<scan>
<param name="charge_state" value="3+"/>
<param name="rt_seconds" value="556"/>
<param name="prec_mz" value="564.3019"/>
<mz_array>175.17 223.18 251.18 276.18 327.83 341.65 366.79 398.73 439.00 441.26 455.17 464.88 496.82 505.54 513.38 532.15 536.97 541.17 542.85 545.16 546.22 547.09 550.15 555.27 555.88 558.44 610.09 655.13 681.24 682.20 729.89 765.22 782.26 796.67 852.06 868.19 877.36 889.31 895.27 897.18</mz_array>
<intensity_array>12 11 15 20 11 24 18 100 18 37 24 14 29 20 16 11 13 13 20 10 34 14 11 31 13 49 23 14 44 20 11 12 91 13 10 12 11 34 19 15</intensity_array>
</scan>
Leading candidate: M[Oxidation]RIQHNITALNAHR [0.99]
Formula: C70H119N27O20S; Mass error: -0.4 ppm; Backbone bonds with an ion: 7 of 13; Neutral mass: 1689.884 Da; Order not fixed by the main ion series: M1-Q4, H5-N6, L10-N11, A12-H13
What each peak is:
y1	175.17
b6^2+ or b10^3+	398.73
b7^2+	455.17
b8^2+ or y9^2+	505.54
b9-18^2+	532.15
b9^2+	541.17
b4	545.16
parent-18^3+	558.44
y5	610.09
b11^2+	655.13
y6	681.24
y7	782.26
y8	895.27

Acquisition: The protein sample was treated with trypsin for digestion. Instrument: Orbitrap Fusion Lumos; fragmentation: HCD. Low-resolution MS/MS; allow 0.5 m/z on fragment masses.